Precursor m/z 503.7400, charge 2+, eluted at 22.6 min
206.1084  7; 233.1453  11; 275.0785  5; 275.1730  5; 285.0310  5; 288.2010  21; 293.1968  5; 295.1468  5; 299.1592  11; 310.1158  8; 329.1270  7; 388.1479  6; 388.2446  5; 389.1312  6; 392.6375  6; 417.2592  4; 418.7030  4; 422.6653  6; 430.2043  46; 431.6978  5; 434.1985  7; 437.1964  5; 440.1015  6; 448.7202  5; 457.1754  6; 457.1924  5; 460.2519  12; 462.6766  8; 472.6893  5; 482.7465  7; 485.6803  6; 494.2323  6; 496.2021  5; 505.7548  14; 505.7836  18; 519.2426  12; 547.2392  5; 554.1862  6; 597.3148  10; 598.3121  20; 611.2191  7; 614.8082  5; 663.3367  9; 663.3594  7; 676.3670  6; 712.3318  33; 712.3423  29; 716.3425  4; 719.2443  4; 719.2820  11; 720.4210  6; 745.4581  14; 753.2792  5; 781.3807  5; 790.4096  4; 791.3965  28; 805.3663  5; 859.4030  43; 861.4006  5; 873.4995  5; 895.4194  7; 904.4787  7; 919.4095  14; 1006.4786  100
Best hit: FFDHGDLR
Match probability: 99%
Modified residues: none
Elemental formula: C46H63N13O13
Calculated monoisotopic mass: 1005.4668 Da
Precursor error: -1.4 ppm
Explained intensity: 42%
Cleavages seen: 5 of 7
Fragment annotation: y(2) (288.2010), y(4) (460.2519), y(5) (597.3148), y(5)(2+) (299.1592), y(6) (712.3423), y(7) (859.4030), y(7)(2+) (430.2043), b(2) (295.1468), b(4) (547.2392), b(6) (719.2820), prec (1006.4786), internal DHG (310.1158)

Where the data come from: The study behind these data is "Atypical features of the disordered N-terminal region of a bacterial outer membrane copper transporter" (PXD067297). This one is from Caulobacter vibrioides NA1000. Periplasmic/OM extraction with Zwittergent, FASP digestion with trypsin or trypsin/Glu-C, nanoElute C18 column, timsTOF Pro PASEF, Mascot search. Experimental condition: strain: NA1000; medium: PYE. Protease: trypsin. Acquisition instrument: timsTOF Pro.